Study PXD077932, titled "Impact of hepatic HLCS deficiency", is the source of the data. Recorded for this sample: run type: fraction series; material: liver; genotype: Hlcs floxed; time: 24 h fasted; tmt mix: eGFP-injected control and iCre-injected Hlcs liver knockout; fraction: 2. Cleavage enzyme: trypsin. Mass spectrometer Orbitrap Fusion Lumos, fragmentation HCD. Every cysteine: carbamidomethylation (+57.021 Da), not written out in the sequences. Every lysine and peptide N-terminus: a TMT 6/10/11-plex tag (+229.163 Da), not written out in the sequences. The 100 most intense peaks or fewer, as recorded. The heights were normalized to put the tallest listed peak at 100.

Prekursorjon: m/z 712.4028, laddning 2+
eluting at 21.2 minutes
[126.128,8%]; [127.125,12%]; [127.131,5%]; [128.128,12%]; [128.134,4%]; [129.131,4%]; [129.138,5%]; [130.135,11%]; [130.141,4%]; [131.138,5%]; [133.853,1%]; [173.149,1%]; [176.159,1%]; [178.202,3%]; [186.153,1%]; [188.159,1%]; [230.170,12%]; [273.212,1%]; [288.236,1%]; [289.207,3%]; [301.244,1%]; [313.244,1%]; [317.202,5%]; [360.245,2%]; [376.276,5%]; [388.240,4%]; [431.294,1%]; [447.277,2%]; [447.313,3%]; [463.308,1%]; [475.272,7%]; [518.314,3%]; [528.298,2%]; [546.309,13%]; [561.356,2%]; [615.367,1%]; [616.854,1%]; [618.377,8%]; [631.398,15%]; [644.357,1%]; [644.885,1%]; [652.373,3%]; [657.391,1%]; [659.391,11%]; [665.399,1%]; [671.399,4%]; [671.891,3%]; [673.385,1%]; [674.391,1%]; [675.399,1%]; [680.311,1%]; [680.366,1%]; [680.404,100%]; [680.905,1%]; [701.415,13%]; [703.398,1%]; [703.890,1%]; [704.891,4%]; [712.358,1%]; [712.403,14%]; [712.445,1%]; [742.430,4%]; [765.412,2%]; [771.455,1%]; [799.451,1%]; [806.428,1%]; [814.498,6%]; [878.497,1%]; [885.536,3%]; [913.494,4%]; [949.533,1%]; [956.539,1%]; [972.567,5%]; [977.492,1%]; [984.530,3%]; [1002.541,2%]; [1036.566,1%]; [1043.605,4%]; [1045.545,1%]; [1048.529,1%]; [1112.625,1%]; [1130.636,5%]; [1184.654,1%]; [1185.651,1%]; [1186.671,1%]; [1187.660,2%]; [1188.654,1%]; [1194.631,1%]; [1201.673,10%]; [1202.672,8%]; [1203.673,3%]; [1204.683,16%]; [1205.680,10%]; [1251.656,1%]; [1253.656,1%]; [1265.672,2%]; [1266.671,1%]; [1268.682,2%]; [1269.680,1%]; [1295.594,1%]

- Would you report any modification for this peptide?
  Yes. What should be reported: oxidation on M6.

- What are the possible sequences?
  SASAIM(+15.99)GNAK [99%]

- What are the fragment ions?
  y1 376.28
y2 447.31
y3 561.36
y4 618.38
y5 765.41
y6 878.50
y7 949.53
y8 1036.57
b1 317.20
b2 388.24
b3 475.27
b4 546.31
b5 659.39
b6 806.43
b8 977.49
b9 1048.53
y5-CH4SO 701.42
y6-CH4SO 814.50
y7-CH4SO 885.54
y8-CH4SO 972.57
y9-CH4SO 1043.61
b4-H2O 528.30
b6-CH4SO 742.43
b7-CH4SO 799.45
b8-CH4SO 913.49
b9-CH4SO 984.53
a1 289.21
a2 360.25
a3 447.28
a4 518.31
a5 631.40
prec-CH4SO++ 680.40
prec-H2O++ 703.40
prec-NH3++ 703.89
prec++ 712.40
tag ion 230.17
reporter 126.13
reporter 127.13
reporter 127.13
reporter 128.13
reporter 128.13
reporter 129.13
reporter 129.14
reporter 130.14
reporter 130.14
reporter 131.14
prec-CH4SO++ iso1 680.91